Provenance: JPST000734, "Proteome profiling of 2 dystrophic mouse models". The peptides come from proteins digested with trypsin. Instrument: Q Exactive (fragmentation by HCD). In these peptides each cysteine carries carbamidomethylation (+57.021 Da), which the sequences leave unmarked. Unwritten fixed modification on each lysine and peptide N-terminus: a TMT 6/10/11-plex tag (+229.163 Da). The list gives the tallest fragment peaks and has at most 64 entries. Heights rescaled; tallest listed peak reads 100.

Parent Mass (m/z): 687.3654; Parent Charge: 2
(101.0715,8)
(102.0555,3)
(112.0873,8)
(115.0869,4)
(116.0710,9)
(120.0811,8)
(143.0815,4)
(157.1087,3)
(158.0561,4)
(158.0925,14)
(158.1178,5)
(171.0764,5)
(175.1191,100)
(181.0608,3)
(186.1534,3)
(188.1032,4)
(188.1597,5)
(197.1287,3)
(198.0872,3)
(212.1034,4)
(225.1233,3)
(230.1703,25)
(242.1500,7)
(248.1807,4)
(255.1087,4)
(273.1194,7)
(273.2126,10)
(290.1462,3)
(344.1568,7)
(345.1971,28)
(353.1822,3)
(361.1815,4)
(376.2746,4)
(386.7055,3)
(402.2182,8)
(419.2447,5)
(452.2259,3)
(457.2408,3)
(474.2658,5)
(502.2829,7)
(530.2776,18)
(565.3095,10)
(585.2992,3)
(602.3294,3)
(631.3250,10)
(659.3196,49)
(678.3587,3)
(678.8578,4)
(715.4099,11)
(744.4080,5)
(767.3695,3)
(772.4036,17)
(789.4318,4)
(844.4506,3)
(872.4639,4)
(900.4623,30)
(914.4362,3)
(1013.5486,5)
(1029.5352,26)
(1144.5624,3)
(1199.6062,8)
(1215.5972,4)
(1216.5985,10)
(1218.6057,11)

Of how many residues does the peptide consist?
Number of residues: 10.

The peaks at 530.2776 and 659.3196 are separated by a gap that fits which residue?
Observed 129.0420, residue mass 129.0426, matched to glutamate (E).

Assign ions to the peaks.
175.1191 -> y1, 659.3196 -> b4, 900.4623 -> b6, 345.1971 -> b1, 1029.5352 -> y9, 230.1703 -> intact tag, 530.2776 -> b3, 772.4036 -> b5, 158.0925 -> y1-17, 715.4099 -> y6, 631.3250 -> a4, 1199.6062 -> b9, 101.0715 -> immonium Q, 112.0873 -> immonium R-17, 402.2182 -> b2, 242.1500 -> internal LQ, 273.1194 -> y2-17, 502.2829 -> a3, 344.1568 -> y3-17, 744.4080 -> a5, 474.2658 -> y4, 1013.5486 -> b7, 872.4639 -> a6, 678.8578 -> precursor-17(2+), 361.1815 -> y3, 290.1462 -> y2, 678.3587 -> precursor-18(2+), 102.0555 -> immonium E, 844.4506 -> y7, 602.3294 -> y5, 157.1087 -> y1-18, 457.2408 -> y4-17, 585.2992 -> y5-17

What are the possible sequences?
DGQELQIADR
ID confidence: 99%

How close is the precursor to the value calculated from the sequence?
m/z (calc) = 687.3648; error = +0.9 ppm.

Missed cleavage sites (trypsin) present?
Missed cleavages: none.

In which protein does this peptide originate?
Titin (Ttn, A2ASS6), residues 3099 to 3108.

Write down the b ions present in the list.
b1, b2, b3, b4, b5, b6, b7 and b9.